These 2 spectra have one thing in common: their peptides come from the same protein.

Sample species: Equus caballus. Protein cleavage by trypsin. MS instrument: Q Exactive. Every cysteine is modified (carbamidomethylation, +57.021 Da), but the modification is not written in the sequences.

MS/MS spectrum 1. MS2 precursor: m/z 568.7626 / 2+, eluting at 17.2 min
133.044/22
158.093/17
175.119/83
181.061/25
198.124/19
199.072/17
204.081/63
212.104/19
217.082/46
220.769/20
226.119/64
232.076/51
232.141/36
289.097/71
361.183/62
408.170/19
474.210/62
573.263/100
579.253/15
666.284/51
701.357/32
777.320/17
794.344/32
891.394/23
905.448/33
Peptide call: CAGFKPDEGR
Match probability: 99%
Peak annotations: y1 +R = 175.119, y2 +G = 232.141, y3 +E = 361.183, y5 +PD = 573.263, y6 +K = 701.357, y8 +GF = 905.448, b2 +CA = 232.076, b3 +G = 289.097, y1-NH3 = 158.093, a1 = 133.044, a2 = 204.081

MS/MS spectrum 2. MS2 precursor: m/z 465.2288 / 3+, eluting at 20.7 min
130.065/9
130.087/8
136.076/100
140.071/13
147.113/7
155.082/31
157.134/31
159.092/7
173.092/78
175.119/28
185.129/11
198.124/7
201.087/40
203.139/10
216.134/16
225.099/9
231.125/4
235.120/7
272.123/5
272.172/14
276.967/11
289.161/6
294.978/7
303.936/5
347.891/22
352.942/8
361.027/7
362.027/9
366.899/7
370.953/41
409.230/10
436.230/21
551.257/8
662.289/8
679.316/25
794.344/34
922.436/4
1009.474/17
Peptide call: AEALSKDQDFNR
Match probability: 99%
Peak annotations: y1 +R = 175.119, y2 +N = 289.161, y3 +F = 436.230, y4 +D = 551.257, y5 +Q = 679.316, y6 +D = 794.344, y7 +K = 922.436, y8 +S = 1009.474, b2 +AE = 201.087, b3 +A = 272.123, y5-NH3 = 662.289, a2 = 173.092, int AL-CO = 157.134, int AL = 185.129, int SK-H2O = 198.124, int SK = 216.134

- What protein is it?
  Prothrombin (F2, F7BFJ1).

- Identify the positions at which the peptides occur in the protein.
  AEALSKDQDFNR (242-253), CAGFKPDEGR (550-559).

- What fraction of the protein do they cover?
  They cover 4% of the protein, 22 of its 622 residues.